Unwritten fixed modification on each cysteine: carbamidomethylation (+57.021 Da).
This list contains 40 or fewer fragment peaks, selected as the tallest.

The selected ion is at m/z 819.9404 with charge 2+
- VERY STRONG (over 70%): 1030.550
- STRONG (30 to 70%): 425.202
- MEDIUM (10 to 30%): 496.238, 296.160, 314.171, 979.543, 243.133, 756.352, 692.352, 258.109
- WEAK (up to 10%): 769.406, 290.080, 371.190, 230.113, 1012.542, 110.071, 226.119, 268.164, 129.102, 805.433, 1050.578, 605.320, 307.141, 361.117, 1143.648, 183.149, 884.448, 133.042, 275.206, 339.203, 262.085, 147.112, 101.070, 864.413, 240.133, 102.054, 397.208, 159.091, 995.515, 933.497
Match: [Gln->pyro-Glu]-QALEALPQLSSGADKK (confidence 99%)
PTMs: cyclisation to pyroglutamate on the N-terminus | Precursor error: +2.3 ppm | Matched intensity: 68%
Labelled peaks: 101.070 -> imm Q, 102.054 -> imm E, 129.102 -> y1-H2O, 147.112 -> y1, 226.119 -> internal-PQ, 243.133 -> internal-LE, 268.164 -> a3, 275.206 -> y2, 296.160 -> b3, 314.171 -> internal-ALE, 339.203 -> internal-LPQ, 397.208 -> a4, 425.202 -> b4, 496.238 -> b5, 605.320 -> y6, 692.352 -> y7, 805.433 -> y8, 933.497 -> y9, 1012.542 -> y10-H2O, 1030.550 -> y10

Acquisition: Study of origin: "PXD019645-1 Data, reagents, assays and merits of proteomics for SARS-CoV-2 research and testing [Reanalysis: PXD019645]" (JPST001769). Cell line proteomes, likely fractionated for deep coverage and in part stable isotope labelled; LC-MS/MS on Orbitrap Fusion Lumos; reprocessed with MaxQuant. enzyme=trypsin. Mass spectrometer used: Orbitrap Fusion Lumos.